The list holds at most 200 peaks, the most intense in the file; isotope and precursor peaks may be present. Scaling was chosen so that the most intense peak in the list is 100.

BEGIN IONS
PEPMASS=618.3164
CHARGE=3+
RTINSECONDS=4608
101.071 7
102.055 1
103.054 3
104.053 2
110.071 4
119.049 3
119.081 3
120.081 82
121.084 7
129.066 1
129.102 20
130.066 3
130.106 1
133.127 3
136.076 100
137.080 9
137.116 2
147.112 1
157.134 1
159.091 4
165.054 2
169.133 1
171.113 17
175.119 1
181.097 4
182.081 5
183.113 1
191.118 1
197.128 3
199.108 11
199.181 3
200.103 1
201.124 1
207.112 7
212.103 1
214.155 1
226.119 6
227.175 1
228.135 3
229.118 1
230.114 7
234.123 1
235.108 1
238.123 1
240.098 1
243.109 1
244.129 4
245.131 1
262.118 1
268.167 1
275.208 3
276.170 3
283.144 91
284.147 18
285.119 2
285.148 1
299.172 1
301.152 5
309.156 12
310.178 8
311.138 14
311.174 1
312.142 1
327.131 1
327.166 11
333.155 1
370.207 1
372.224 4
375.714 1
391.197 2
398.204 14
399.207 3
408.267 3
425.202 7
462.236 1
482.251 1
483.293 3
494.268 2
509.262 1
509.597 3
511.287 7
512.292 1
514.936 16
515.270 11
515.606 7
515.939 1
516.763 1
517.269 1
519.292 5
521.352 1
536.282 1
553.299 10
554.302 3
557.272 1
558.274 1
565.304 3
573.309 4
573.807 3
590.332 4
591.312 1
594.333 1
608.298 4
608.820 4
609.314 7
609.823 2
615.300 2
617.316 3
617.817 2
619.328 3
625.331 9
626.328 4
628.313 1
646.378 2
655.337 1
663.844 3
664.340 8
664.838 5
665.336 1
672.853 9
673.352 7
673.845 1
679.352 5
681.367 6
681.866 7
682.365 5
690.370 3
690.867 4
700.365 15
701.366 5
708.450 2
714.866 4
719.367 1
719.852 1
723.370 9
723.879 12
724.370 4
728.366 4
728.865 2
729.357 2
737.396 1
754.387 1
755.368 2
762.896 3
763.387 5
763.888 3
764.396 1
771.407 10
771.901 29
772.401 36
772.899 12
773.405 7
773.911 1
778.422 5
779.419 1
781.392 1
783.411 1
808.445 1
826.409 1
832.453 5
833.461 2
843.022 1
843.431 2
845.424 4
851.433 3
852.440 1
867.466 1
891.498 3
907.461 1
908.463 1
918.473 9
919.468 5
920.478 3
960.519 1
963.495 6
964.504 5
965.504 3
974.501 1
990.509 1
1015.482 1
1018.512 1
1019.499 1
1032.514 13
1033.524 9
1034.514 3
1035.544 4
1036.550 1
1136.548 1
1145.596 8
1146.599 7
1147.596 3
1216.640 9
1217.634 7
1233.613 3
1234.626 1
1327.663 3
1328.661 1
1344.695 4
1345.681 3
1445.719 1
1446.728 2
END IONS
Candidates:
#1 YFPTQALNFAFKDKY [0.99]
Mods: none; Formula: C91H125N19O23; Monoisotopic mass: 1851.9196 Da; Explained intensity: 73%; Backbone bonds with an ion: 14 of 14; Measured neutral mass: 1851.927 Da; Stretches of unproven order: none
Fragment assignments: y1+ (182.081) | y2+ (310.178) | y3+ (425.202) | y4+ (553.299) | y5+ (700.365) | y6+ (771.407) | y7+ (918.473) | y8+ (1032.514) | y8++ (516.763) | y9+ (1145.596) | y9++ (573.309) | y10+ (1216.640) | y10++ (608.820) | y11+ (1344.695) | y11++ (672.853) | y12+ (1445.719) | y12++ (723.370) | y13++ (771.901) | y13+++ (514.936) | y14++ (845.424) | b2+ (311.138) | b12++ (714.866) | y6-NH3+ (754.387) | y8-NH3+ (1015.482) | y11-NH3+ (1327.663) | y11-H2O++ (663.844) | y11-NH3++ (664.340) | y13-H2O++ (762.896) | b10-NH3+ (1136.548) | b13-H2O++ (763.387) | a2+ (283.144) | int. PT-CO (171.113) | int. PT-H2O (181.097) | int. PT (199.108) | int. QA (200.103) | int. TQ-H2O (212.103) | int. LN (228.135) | int. TQ (230.114) | int. NF-CO (234.123) | int. KD (244.129) | int. NF (262.118) | int. FK (276.170) | int. ALN (299.172) | int. TQA (301.152) | int. PTQ-H2O (309.156) | int. PTQ (327.166) | int. NFA (333.155) | int. KDK (372.224) | int. FKD (391.197) | int. PTQA (398.204) | int. AFKD (462.236) | int. PTQAL (511.287) | int. FKDK (519.292) | int. PTQALN (625.331) | immonium Q (101.071) | immonium F (120.081) | immonium Y (136.076) | immonium F M+1 (121.084) | immonium Y M+1 (137.080) | int. KD M+1 (245.131) | a2+ M+1 (284.147) | a2+ M+2 (285.148) | b2+ M+1 (312.142) | int. PTQA M+1 (399.207) | int. PTQAL M+1 (512.292) | y13+++ M+1 (515.270) | y13+++ M+2 (515.606) | y13+++ M+3 (515.939) | y4+ M+1 (554.302) | y9++ M+1 (573.807) | y11-NH3++ M+1 (664.838) | y11-NH3++ M+2 (665.336) | y11++ M+1 (673.352) | y5+ M+1 (701.366) | b13-H2O++ M+1 (763.888) | b13-H2O++ M+2 (764.396) | y13++ M+1 (772.401) | y13++ M+2 (772.899) | y13++ M+3 (773.405) | y7+ M+1 (919.468) | y7+ M+2 (920.478) | y8+ M+1 (1033.524) | y9+ M+1 (1146.599) | y9+ M+2 (1147.596) | y10+ M+1 (1217.634) | y11-NH3+ M+1 (1328.661) | y12+ M+1 (1446.728)

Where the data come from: This one is from Homo sapiens. Ion dissociation was performed by HCD.